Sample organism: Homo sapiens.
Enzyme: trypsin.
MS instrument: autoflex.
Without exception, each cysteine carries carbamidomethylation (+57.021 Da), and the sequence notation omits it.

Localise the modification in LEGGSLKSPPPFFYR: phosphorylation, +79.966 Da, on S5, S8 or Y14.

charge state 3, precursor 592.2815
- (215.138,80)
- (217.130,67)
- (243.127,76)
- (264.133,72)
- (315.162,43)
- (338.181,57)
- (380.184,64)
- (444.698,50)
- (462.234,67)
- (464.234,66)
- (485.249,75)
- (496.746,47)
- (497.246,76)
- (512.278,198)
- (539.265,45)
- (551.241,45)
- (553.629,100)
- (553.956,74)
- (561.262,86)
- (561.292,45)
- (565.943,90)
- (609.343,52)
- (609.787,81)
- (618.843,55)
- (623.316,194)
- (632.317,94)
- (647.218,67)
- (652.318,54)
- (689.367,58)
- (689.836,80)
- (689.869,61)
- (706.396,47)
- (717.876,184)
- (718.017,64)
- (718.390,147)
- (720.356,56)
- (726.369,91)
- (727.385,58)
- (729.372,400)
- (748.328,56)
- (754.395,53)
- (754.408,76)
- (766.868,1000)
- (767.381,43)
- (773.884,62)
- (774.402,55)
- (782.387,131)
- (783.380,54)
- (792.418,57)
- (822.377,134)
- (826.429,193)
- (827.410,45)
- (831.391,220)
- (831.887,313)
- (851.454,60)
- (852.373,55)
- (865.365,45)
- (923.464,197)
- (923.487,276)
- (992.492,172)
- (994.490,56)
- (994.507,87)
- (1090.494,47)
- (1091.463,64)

The ion evidence from y9++ at 609.787 and y8+ at 1090.494 matches a modified S8 and not a modification on S5. y5+ at 729.372, y6+ at 826.429 and y7+ at 923.487 can be matched with the modification on S8, but not with it on Y14. So it is S8: LEGGSLKS(+79.97)PPPFFYR.

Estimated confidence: near certain, 98%
Ions assigned: 215.138 = a2+, 243.127 = y3++, 338.181 = y2+, 462.234 = y7++, 485.249 = y3+, 496.746 = y8-H3PO4++, 609.787 = y9++, 632.317 = y4+, 689.367 = y12-H3PO4++, 689.869 = y12-H3PO4++ 13C, 717.876 = y13-H3PO4++, 729.372 = y5+, 754.408 = b8-H3PO4+, 766.868 = y13++, 782.387 = y14-H3PO4++, 822.377 = y14-H2O++, 826.429 = y6+, 831.391 = y14++, 831.887 = y14++ 13C, 851.454 = b9-H3PO4+, 852.373 = b8+, 923.487 = y7+, 992.492 = y8-H3PO4+, 1090.494 = y8+